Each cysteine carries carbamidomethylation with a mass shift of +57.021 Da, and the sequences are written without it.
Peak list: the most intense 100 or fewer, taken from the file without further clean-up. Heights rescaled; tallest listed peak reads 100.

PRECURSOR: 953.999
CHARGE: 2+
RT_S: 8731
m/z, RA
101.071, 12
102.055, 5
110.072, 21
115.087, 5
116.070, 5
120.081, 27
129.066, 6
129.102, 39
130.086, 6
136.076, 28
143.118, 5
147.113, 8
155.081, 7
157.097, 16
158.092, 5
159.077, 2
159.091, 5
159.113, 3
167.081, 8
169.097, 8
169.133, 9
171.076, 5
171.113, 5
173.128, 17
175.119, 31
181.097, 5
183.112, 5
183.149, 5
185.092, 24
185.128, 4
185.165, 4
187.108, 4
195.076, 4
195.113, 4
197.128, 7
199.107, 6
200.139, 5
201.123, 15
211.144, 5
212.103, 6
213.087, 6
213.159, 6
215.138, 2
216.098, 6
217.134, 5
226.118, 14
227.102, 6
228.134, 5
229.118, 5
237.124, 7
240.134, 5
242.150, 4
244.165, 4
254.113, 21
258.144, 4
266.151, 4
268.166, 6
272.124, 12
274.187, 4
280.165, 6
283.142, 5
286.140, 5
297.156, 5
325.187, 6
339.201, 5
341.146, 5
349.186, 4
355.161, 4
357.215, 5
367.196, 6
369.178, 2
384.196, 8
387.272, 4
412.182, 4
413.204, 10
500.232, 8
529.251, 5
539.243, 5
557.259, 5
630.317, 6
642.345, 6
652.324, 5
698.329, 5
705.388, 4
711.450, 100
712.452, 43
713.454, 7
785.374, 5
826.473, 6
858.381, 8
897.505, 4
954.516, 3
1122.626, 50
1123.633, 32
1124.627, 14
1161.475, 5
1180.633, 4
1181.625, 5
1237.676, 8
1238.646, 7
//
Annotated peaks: 175.119: y1 +R; 274.187: y2 +V; 387.272: y3 +L; 711.450: y6 +PQV; 826.473: y7 +D; 897.505: y8 +A; 1122.626: y10 +PQ; 185.092: b2 +SP; 272.124: b3 +S; 500.232: b5 +LD; 557.259: b6 +G; 785.374: b8 +LD; 158.092: y1-17; 167.081: b2-18; 254.113: b3-18; 367.196: b4-18; 539.243: b6-18; 652.324: b7-18; 157.097: a2; 286.140: internal LDG; 297.156: internal PQA; 325.187: internal PQV; 341.146: internal DPQ; 412.182: internal DPQA; 413.204: internal PSLD; 101.071: imm(Q); 712.452: y6 isotope; 713.454: y6 2nd isotope; 1123.633: y10 isotope; 1124.627: y10 2nd isotope
Peptide: SPSLDGLDPQADPQVLVR
P(correct): 0.99
Mods: none | Chemical formula: C82H135N23O29 | Share of listed intensity explained: 49% | Measured neutral mass: 1905.983 Da

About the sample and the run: Derived from Homo sapiens. Conditions of this sample: strain: primary human umbilical vein endothelial cells (HUVEC); material: cells; extract: nuclear protein fraction; treatment: untreated control; method: Q Exactive, data-dependent label-free. Fragmentation = HCD.